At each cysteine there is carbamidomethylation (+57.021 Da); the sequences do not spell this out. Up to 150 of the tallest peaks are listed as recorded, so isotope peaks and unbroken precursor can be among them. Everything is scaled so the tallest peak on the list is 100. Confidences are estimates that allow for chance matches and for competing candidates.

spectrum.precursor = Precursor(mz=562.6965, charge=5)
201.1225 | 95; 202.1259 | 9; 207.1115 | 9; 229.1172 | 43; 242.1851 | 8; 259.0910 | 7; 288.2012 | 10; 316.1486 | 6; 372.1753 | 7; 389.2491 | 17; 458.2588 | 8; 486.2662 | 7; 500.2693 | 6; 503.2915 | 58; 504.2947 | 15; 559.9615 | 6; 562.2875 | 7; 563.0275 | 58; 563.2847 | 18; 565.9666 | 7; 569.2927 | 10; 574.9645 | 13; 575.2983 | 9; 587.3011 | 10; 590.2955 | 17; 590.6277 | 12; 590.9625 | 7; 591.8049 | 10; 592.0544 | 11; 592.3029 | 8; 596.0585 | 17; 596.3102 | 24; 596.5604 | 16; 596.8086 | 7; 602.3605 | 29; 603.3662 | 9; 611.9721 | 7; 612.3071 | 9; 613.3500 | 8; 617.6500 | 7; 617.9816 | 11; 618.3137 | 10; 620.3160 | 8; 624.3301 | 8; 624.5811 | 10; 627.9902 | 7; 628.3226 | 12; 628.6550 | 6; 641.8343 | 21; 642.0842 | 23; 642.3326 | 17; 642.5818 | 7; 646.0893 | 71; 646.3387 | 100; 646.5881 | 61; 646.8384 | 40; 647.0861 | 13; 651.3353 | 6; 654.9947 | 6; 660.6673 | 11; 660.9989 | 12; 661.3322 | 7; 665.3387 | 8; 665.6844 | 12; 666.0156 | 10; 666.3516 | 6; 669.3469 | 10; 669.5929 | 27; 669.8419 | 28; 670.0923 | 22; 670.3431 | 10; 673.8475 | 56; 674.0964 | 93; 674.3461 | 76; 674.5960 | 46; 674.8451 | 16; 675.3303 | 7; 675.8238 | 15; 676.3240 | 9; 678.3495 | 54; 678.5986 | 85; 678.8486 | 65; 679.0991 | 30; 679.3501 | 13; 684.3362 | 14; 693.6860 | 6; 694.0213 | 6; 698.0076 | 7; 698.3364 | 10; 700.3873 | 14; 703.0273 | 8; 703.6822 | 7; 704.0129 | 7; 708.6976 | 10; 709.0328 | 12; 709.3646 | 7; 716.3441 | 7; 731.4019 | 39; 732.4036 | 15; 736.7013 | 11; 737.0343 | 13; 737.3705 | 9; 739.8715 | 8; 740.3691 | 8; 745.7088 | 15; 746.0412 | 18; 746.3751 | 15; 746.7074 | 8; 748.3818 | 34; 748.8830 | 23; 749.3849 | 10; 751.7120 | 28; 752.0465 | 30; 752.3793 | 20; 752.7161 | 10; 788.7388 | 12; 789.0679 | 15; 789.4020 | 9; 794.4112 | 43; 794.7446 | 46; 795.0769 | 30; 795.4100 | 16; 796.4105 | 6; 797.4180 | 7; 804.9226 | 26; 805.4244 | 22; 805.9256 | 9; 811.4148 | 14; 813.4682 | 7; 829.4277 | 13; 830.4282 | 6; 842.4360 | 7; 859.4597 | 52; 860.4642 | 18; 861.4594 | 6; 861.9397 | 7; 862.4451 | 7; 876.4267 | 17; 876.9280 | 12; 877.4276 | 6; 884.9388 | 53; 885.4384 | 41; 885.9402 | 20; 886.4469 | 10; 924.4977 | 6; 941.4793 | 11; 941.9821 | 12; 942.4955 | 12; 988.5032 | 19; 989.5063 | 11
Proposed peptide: VESLKEELICLKQNHEQEVNTLR (confidence 50%); alternatively VESLKEELLCLKQNHEQEVNTLR (confidence 50%)
Neutral mass: 2808.446 Da
Fragment matches for the first candidate: 201.12 (a2), 503.29 (y4), 884.94 (y14++), 859.46 (y7), 794.74 (y19+++ 13C), 229.12 (b2), 794.41 (y19+++), 885.44 (y14++ 13C), 731.40 (y6), 748.38 (y12++), 752.05 (y18+++ 13C), 795.08 (y19+++ 13C2), 602.36 (y5), 751.71 (y18+++), 804.92 (y13++), 748.88 (y12++ 13C), 805.42 (y13++ 13C), 752.38 (y18+++ 13C2), 885.94 (y14++ 13C2), 988.50 (y8), 860.46 (y7 13C), 876.43 (y14-NH3++), 389.25 (y3), 590.30 (y14+++), 795.41 (y19+++ 13C3), 504.29 (y4 13C), 675.82 (y11-NH3++), 732.40 (y6 13C), 684.34 (y11++), 737.03 (b18+++ 13C), 941.98 (y15++ 13C), 709.03 (y17+++ 13C), 665.68 (y16+++), 628.32 (y15+++ 13C), 876.93 (y14-NH3++ 13C), 590.63 (y14+++ 13C), 736.70 (b18+++), 989.51 (y8 13C), 941.48 (y15++), 288.20 (y2), 752.72 (y18+++ 13C3), 708.70 (y17+++), 666.02 (y16+++ 13C), 669.35 (b6-NH3), 749.38 (y12++ 13C2), 886.45 (y14++ 13C3), 676.32 (y11-NH3++ 13C), 737.37 (b18+++ 13C2), 805.93 (y13++ 13C2), 603.37 (y5 13C), 202.13 (a2 13C), 739.87 (y12-NH3++), 740.37 (y12-NH3++ 13C), 458.26 (internal-ESLK), 842.44 (y7-NH3), 709.36 (y17+++ 13C2), 590.96 (y14+++ 13C2), 486.27 (y4-NH3), 675.33 (y11-H2O++), 372.18 (internal-EEL), 627.99 (y15+++), 877.43 (y14-NH3++ 13C2), 693.69 (b17+++), 694.02 (b17+++ 13C), 500.27 (internal-LKEE), 666.35 (y16+++ 13C2), 628.66 (y15+++ 13C2), 316.15 (b3)

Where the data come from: Species in the dataset: Homo sapiens and Mus musculus. The digest was prepared with trypsin. Instrument for these spectra: Q Exactive.